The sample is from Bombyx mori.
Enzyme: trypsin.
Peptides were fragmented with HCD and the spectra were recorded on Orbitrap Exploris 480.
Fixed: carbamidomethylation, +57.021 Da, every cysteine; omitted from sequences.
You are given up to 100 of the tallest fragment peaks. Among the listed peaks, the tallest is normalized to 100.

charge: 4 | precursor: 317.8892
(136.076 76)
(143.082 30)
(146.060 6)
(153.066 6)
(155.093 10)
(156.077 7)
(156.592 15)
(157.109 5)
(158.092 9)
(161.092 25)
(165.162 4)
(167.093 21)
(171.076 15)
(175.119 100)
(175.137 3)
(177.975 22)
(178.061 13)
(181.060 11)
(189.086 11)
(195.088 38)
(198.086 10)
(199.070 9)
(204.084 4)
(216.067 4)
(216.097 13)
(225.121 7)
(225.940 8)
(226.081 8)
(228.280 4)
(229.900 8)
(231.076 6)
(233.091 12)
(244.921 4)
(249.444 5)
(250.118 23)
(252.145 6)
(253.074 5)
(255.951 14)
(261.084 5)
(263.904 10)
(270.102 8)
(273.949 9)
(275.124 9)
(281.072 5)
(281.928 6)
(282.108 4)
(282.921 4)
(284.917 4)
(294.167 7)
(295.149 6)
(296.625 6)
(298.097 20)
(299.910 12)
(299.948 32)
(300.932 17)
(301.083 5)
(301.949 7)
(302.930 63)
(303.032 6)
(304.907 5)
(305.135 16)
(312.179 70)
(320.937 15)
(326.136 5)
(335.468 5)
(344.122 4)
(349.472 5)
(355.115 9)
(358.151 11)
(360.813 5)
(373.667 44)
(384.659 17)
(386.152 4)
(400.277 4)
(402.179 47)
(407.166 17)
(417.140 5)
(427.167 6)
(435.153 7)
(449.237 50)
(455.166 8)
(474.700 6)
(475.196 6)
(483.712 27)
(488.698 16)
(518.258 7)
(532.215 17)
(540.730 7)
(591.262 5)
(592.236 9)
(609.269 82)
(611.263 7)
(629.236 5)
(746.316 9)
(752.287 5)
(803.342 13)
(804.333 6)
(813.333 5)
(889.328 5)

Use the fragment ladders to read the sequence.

The precursor has m/z 317.8892 and charge 4+, which gives a neutral mass of 1267.528 Da.

y ladder as read from the C-terminus, with water plus a proton (19.018) as the base:
y1 175.119: +156.101 = R
y2 312.179: +137.060 = H
y3 449.237: +137.058 = H
y4 609.269: +160.032 = C(+57.02)
y5 746.316: +137.047 = H
y6 803.342: +57.026 = G
Subtract the last y ion from the whole peptide (MH+): 465.19 = an unread stretch

Result: [gap 465.19]GHCHHR, incomplete where a mass is shown.

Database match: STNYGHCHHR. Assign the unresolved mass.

Gap 465.19 -> STNY (465.186)
Total: 1267.526 Da calculated, 1267.528 Da from the precursor.

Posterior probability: 99%
Fragment ions: imm Y (136.08), y2++ (156.59), y1-H2O (157.11), y1-NH3 (158.09), a2 (161.09), int. GH-CO (167.09), b2-H2O (171.08), y1 (175.12), b2 (189.09), int. GH (195.09), int. TN-H2O (198.09), int. TN (216.10), y3++ (225.12), y5+++ (249.44), int. HC-CO (270.10), int. HH (275.12), y2-H2O (294.17), y2-NH3 (295.15), y4-NH3++ (296.63), int. HC (298.10), y4++ (305.14), y2 (312.18), int. GHC (355.12), int. YGH (358.15), y5++ (373.67), y6++ (402.18), int. HCH (435.15), y3 (449.24), y7-NH3++ (475.20), y7++ (483.71), y8-NH3++ (532.22), y8++ (540.73), y9++ (591.26), y4-NH3 (592.24), y4 (609.27), y5 (746.32), y6 (803.34)